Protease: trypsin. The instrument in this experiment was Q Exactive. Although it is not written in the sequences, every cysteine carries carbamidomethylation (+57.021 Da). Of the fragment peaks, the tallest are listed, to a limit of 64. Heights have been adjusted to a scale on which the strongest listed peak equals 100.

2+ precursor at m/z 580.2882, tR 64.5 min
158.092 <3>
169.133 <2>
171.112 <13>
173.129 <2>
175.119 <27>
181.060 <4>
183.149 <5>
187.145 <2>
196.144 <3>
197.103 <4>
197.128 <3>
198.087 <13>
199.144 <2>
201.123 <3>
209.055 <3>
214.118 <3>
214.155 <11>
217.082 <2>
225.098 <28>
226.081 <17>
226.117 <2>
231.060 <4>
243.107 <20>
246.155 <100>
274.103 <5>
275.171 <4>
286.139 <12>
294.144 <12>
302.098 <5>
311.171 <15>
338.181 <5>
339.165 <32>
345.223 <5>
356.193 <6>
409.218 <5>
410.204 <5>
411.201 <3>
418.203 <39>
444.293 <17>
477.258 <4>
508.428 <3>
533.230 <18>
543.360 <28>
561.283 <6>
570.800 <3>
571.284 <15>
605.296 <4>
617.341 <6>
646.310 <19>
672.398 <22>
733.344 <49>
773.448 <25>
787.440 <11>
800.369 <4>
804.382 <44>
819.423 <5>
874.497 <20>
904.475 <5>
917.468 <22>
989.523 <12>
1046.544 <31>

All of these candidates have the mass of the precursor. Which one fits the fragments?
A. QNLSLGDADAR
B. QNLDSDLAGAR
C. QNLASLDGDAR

C - QNLASLDGDAR. The matched b and y ions number 6 for A, 6 for B and 10 for C.

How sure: 0.99
Peak labels:
158.09  y1-NH3
173.13  int. SL-CO
175.12  y1
201.12  int. SL
225.10  b2-H2O
226.08  b2-NH3
243.11  b2
246.16  y2
338.18  b3-H2O
339.17  b3-NH3
356.19  b3
409.22  b4-H2O
410.20  b4-NH3
418.20  y4
533.23  y5
571.28  prec-H2O++
646.31  y6
733.34  y7
804.38  y8
917.47  y9
Apparently also in the isolation window: LGDTTEVVVAR/2 at m/z 580.32, with b2 171.11, b3 286.14, y3 345.22, y4 444.29, y5 543.36, y6 672.40, y7 773.45, y8 874.50, y9 989.52, y10 1046.54